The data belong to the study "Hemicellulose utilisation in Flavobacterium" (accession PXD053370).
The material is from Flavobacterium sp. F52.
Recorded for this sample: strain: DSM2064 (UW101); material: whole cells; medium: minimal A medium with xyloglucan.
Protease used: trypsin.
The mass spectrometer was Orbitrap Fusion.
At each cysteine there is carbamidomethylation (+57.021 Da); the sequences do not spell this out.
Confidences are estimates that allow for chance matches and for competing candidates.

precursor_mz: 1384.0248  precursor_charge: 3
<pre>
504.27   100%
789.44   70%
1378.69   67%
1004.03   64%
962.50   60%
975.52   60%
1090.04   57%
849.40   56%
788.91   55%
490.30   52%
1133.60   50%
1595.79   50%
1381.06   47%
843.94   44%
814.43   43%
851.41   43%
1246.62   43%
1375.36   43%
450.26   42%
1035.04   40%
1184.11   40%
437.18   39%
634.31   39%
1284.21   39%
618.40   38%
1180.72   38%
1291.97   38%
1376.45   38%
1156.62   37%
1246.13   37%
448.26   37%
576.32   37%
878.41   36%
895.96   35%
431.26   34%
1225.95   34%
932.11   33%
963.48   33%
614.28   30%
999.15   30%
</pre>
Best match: unassigned